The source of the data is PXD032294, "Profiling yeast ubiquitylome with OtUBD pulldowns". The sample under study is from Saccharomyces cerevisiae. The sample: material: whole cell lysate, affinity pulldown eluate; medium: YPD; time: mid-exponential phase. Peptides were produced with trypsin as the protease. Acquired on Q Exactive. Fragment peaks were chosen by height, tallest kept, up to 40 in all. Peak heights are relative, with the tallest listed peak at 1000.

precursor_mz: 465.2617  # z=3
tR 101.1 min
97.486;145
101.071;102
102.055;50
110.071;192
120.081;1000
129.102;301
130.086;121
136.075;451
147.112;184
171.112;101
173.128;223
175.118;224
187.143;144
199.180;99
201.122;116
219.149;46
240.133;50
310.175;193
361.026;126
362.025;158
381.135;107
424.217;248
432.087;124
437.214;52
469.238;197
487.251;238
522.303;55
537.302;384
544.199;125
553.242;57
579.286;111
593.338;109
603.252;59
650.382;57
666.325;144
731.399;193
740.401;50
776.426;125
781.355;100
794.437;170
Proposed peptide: KAAESLGSLLNYK
Match confidence: confident
Modified residues: none | Molecular formula: C62H104N16O20 | Calculated monoisotopic mass: 1392.7613 Da | Matched intensity: 40% | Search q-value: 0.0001 | Protein: Urea amidolyase (DUR1,2, P32528) | Position in protein: 887-899 | Precursor neutral mass: 1392.763 Da
Explained peaks:
102.06 → imm(E)
129.10 → y1-H2O
130.09 → y1-NH3
136.08 → imm(Y)
147.11 → y1
310.18 → y2
424.22 → y3
469.24 → b5-H2O
487.25 → b5
537.30 → y4
650.38 → y5
776.43 → y7-H2O
794.44 → y7